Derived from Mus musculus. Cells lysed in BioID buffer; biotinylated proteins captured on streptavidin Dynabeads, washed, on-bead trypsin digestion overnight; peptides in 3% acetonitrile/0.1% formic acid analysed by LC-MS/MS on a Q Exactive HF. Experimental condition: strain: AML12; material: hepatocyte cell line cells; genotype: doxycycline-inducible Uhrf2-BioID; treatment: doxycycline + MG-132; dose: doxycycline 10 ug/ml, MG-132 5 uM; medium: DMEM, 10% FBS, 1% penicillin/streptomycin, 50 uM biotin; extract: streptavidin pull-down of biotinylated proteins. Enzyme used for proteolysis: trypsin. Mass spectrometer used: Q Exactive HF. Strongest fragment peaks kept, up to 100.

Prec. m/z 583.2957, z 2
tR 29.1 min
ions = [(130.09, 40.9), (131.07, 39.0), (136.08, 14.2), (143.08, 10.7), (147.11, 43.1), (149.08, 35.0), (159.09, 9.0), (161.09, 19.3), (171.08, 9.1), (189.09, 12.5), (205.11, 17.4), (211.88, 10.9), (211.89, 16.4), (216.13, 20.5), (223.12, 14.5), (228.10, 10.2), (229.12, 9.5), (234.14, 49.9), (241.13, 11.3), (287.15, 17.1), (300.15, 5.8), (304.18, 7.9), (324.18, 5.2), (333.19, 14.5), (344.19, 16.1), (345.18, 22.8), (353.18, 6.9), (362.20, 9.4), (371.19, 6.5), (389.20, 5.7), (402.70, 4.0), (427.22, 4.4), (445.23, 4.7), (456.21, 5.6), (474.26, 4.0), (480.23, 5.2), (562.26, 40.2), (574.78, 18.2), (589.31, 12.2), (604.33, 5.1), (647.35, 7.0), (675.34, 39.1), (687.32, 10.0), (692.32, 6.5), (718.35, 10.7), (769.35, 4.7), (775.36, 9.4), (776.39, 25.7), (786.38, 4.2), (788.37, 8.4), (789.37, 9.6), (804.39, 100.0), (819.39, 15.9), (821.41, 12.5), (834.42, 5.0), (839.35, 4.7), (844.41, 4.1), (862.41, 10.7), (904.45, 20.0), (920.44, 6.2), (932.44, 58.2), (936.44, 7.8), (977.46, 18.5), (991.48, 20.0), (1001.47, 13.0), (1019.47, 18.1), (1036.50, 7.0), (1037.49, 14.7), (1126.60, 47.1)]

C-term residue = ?
Lysine, symbol K.

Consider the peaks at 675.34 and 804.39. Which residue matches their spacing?
The interval measures 129.05 and matches glutamate (E), residue mass 129.04.

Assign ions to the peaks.
147.11 = y1+, 234.14 = y2+, 362.20 = y3+, 604.33 = y5+, 862.41 = y7+, 304.18 = b2+, 562.26 = b4+, 675.34 = b5+, 804.39 = b6+, 402.70 = b6++, 932.44 = b7+, 1019.47 = b8+, 130.09 = y1-NH3+, 216.13 = y2-H2O+, 344.19 = y3-H2O+, 345.18 = y3-NH3+, 844.41 = y7-H2O+, 287.15 = b2-NH3+, 786.38 = b6-H2O+, 1001.47 = b8-H2O+, 647.35 = a5+, 776.39 = a6+, 904.45 = a7+, 991.48 = a8+, 574.78 = prec-NH3++, 353.18 = internal LEQ-H2O, 371.19 = internal LEQ

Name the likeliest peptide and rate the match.
FREELEQSK
Est. probability: 0.99